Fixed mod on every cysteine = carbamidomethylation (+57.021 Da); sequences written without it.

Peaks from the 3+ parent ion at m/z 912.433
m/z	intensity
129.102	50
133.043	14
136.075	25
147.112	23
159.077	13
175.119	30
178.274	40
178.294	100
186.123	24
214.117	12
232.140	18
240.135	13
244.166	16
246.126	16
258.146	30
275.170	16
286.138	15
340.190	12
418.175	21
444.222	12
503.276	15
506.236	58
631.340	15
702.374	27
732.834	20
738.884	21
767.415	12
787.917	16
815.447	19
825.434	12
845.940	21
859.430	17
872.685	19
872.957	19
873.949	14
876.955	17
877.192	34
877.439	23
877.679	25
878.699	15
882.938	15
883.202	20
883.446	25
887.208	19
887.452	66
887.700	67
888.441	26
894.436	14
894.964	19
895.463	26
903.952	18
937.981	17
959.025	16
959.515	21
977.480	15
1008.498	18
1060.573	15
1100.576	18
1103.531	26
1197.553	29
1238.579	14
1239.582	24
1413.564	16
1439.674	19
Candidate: TGVCICFYQNKEEYQLAQVEQK, highly likely, 90%
Modifications: only the fixed ones | Chemical formula: C119H183N31O39S2 | Monoisotopic mass: 2734.2731 Da | Bonds covered: 9 of 21 | Protein's organism: Mus musculus
Ion assignments: 129.102 = y1-H2O; 133.043 = imm. C(cam); 136.075 = imm. Y; 147.112 = y1; 159.077 = b2; 240.135 = b3-H2O; 258.146 = b3; 275.170 = y2; 418.175 = b4; 503.276 = y4; 631.340 = y5; 702.374 = y6; 815.447 = y7; 859.430 = y14-NH3++; 1239.582 = y19++

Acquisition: The sample was sourced from Mus musculus. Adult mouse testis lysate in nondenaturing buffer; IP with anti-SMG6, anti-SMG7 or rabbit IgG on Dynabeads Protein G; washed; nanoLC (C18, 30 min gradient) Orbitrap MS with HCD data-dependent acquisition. Experimental condition: material: chromatoid body from testis; genotype: Smg6 germ-cell conditional knockout (Ngn3-Cre); extract: DDX4 immunoprecipitation (chromatoid body isolation). The protein sample was treated with trypsin for digestion. Run on LTQ Orbitrap Elite, fragmented with HCD.